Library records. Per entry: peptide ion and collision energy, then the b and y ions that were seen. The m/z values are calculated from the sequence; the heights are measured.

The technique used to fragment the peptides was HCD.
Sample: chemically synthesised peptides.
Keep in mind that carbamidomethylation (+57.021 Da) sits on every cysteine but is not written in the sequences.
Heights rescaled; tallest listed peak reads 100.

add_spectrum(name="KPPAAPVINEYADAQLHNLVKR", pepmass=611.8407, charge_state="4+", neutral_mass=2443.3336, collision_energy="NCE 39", peak_list=[(175.119, 100, "y1"), (661.403, 89, "b7"), (465.282, 72, "b5"), (632.860, 54, "y11 2+"), (766.468, 51, "y6"), (714.391, 43, "y12 2+"), (629.409, 36, "y5"), (597.341, 35, "y10 2+"), (281.671, 32, "b6 2+"), (539.828, 32, "y9 2+"), (879.552, 30, "y7"), (226.155, 25, "b2"), (774.487, 22, "b8"), (402.282, 15, "y3"), (1193.675, 15, "y10"), (778.913, 13, "y13 2+"), (1078.648, 12, "y9"), (303.214, 11, "y2"), (835.934, 11, "y14 2+"), (515.366, 11, "y4"), (1264.712, 10, "y11"), (1007.611, 10, "y8"), (892.476, 10, "y15 2+"), (1017.573, 8, "b10"), (383.738, 8, "y6 2+")])

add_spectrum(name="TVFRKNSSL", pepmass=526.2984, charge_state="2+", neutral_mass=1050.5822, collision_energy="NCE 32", peak_list=[(851.473, 100, "y7"), (201.123, 45, "b2"), (426.240, 23, "y7 2+"), (833.463, 18, "b7"), (475.775, 16, "y8 2+"), (460.751, 15, "b8 2+"), (504.293, 15, "b4"), (746.431, 15, "b6"), (219.134, 14, "y2"), (632.388, 14, "b5"), (417.235, 11, "b7 2+"), (132.102, 10, "y1"), (704.405, 10, "y6"), (373.719, 9, "b6 2+"), (920.495, 6, "b8"), (950.542, 6, "y8"), (548.304, 4, "y5"), (306.166, 3, "y3")])

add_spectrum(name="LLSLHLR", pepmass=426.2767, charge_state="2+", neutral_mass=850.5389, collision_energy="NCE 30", peak_list=[(625.378, 100, "y5"), (425.262, 24, "y3"), (738.462, 24, "y6"), (313.193, 15, "y5 2+"), (369.735, 14, "y6 2+"), (538.346, 14, "y4"), (227.175, 12, "b2"), (175.119, 12, "y1"), (288.203, 5, "y2"), (314.207, 4, "b3"), (269.677, 3, "y4 2+"), (564.350, 1, "b5")])

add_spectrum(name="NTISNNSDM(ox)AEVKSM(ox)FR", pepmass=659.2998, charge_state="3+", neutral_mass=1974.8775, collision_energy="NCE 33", peak_list=[(824.359, 100, "y14 2+"), (216.098, 89, "b2"), (556.255, 48, "y4"), (684.350, 38, "y5"), (723.821, 32, "y12 2+"), (666.800, 30, "y11 2+"), (783.418, 28, "y6"), (780.843, 26, "y13 2+"), (880.901, 26, "y15 2+"), (983.498, 25, "y8"), (492.253, 22, "y8 2+"), (912.461, 18, "y7"), (329.182, 18, "b3"), (565.770, 15, "y9 2+"), (175.119, 14, "y1"), (623.284, 13, "y10 2+"), (322.187, 12, "y2"), (1130.533, 11, "y9"), (469.223, 9, "y3"), (392.213, 7, "y6 2+"), (1245.560, 4, "y10"), (1332.592, 3, "y11"), (731.332, 3, "b7"), (342.679, 2, "y5 2+"), (416.214, 2, "b4")])

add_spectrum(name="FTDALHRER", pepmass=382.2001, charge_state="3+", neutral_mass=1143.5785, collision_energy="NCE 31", peak_list=[(499.262, 100, "y8 2+"), (448.738, 75, "y7 2+"), (391.225, 69, "y6 2+"), (175.119, 27, "y1"), (299.164, 7, "y4 2+"), (355.706, 6, "y5 2+"), (249.123, 5, "b2"), (597.322, 3, "y4")])

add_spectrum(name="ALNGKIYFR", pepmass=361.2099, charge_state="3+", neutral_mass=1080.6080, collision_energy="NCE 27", peak_list=[(598.335, 100, "y4"), (449.251, 98, "y7 2+"), (485.251, 82, "y3"), (392.229, 33, "y6 2+"), (505.793, 24, "y8 2+"), (322.187, 18, "y2"), (185.128, 17, "b2"), (783.451, 16, "y6"), (363.719, 14, "y5 2+"), (175.119, 13, "y1"), (726.430, 9, "y5"), (897.494, 2, "y7"), (484.288, 2, "b5"), (597.372, 1, "b6"), (299.671, 1, "y4 2+"), (243.129, 1, "y3 2+"), (299.171, 1, "b3"), (356.193, 1, "b4"), (161.597, 1, "y2 2+")])

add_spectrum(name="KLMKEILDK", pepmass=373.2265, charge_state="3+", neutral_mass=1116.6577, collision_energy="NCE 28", peak_list=[(375.224, 100, "y3"), (262.140, 93, "y2"), (373.226, 72, "y6 2+"), (373.227, 72, "b3"), (495.289, 61, "y8 2+"), (147.113, 61, "y1"), (488.308, 50, "y4"), (745.445, 44, "y6"), (617.350, 41, "y5"), (438.747, 38, "y7 2+"), (876.486, 17, "y7"), (486.283, 12, "b8 2+"), (501.322, 9, "b4"), (630.364, 6, "b5"), (242.186, 6, "b2"), (372.228, 6, "b6 2+"), (244.658, 6, "y4 2+"), (315.686, 6, "b5 2+"), (743.448, 5, "b6"), (428.770, 2, "b7 2+"), (188.116, 2, "y3 2+"), (309.179, 1, "y5 2+"), (856.532, 1, "b7")])

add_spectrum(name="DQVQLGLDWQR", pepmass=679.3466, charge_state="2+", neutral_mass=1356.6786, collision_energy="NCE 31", peak_list=[(244.093, 100, "b2"), (774.389, 99, "y6"), (887.473, 73, "y7"), (1015.532, 60, "y8"), (489.257, 30, "y3"), (1114.600, 27, "y9"), (343.161, 27, "b3"), (175.119, 23, "y1"), (604.284, 19, "y4"), (717.368, 11, "y5")])

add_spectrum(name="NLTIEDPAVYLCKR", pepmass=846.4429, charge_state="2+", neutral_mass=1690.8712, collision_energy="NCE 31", peak_list=[(1006.550, 100, "y8"), (1250.620, 43, "y10"), (228.134, 39, "b2"), (1121.577, 29, "y9"), (329.182, 23, "b3"), (1363.704, 20, "y11"), (732.879, 20, "y12 2+"), (739.392, 18, "y5"), (1464.752, 16, "y12"), (503.779, 14, "y8 2+"), (838.460, 10, "y6"), (175.119, 8, "y1"), (682.356, 8, "y11 2+"), (576.329, 6, "y4"), (686.336, 6, "b6"), (463.245, 5, "y3"), (561.292, 5, "y9 2+"), (909.497, 4, "y7"), (625.814, 4, "y10 2+"), (571.309, 4, "b5"), (789.421, 4, "y13 2+"), (442.266, 3, "b4"), (854.425, 2, "b8"), (303.214, 1, "y2"), (1116.557, 1, "b10"), (953.494, 1, "b9")])